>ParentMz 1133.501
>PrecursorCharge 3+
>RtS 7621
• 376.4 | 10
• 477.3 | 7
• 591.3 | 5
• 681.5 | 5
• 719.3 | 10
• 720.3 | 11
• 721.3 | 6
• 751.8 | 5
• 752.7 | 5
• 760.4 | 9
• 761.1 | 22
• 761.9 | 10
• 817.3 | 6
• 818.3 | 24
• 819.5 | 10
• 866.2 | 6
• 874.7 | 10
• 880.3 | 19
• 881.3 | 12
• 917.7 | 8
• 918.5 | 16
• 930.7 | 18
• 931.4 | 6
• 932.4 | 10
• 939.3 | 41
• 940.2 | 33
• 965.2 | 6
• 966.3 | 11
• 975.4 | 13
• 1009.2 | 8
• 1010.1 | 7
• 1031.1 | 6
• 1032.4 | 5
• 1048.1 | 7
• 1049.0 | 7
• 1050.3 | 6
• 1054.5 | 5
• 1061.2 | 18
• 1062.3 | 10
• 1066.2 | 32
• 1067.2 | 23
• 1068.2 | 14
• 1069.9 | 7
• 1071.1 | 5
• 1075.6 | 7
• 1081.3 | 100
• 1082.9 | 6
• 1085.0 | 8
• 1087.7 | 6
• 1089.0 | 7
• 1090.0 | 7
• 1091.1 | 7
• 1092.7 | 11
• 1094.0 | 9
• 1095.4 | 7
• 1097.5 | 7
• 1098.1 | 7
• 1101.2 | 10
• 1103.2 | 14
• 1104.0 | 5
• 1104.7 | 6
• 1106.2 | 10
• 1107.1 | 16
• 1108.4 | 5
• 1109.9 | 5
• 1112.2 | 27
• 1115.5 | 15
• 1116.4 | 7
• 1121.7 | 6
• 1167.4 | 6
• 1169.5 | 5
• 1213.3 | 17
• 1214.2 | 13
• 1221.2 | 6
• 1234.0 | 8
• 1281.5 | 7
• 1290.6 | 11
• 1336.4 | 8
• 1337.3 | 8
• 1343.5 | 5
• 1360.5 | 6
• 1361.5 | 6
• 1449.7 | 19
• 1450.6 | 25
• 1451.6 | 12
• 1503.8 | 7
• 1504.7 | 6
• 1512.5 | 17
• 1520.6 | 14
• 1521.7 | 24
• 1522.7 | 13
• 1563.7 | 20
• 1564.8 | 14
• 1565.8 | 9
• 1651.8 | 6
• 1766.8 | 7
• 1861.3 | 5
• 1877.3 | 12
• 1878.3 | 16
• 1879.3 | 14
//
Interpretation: [TMT6plex]-TC[Carbamidomethyl]IDVNEC[Carbamidomethyl]DLNSNIC[Carbamidomethyl]M[Oxidation]FGEC[Carbamidomethyl]ENTK[TMT6plex] at M+1
Posterior probability: 45%
Other candidates: [TMT6plex]-TC[Carbamidomethyl]IDVNEC[Carbamidomethyl]DLN[Deamidated]SNIC[Carbamidomethyl]M[Oxidation]FGEC[Carbamidomethyl]ENTK[TMT6plex] [25%]; [TMT6plex]-TC[Carbamidomethyl]IDVNEC[Carbamidomethyl]DLNSNIC[Carbamidomethyl]M[Oxidation]FGEC[Carbamidomethyl]EN[Deamidated]TK[TMT6plex] [10%]; [TMT6plex]-TC[Carbamidomethyl]IDVNEC[Carbamidomethyl]DLNSN[Deamidated]IC[Carbamidomethyl]M[Oxidation]FGEC[Carbamidomethyl]ENTK[TMT6plex] [5%]
From protein: Fibrillin-2 (FBN2, P35556); Organism: Homo sapiens
Labelled peaks, taking the likeliest candidate: 376.4 y1, 477.3 y2, 591.3 y3, 720.3 y4, 880.3 y5, 1009.2 y6, 1066.2 y7, 1213.3 y8, 1360.5 y9, 1520.6 y10, 874.7 y12^2+, 917.7 y13^2+, 975.4 y14^2+, 1089.0 y16^2+, 1290.6 y19^2+, 719.3 b4, 818.3 b5, 932.4 b6, 1221.2 b8, 1336.4 b9, 1449.7 b10, 1563.7 b11, 939.3 b14^2+, 1092.7 b16^2+, 1343.5 y9-NH3, 721.3 y4 isotope, 881.3 y5 isotope, 1067.2 y7 isotope, 1214.2 y8 isotope, 1337.3 b9 isotope, 1361.5 y9 isotope, 1564.8 b11 isotope

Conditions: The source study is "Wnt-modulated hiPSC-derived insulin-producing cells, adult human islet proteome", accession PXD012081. Sample species: Homo sapiens. Conditions of this sample: run type: fraction series; material: hiPSC-derived pancreatic endocrine cells and adult pancreatic islets (mixed in TMT pool); extract: basic pH reversed-phase peptide fraction. Digested with trypsin. Acquired on Orbitrap Fusion with CID. Fragment m/z values are accurate only to about 0.5.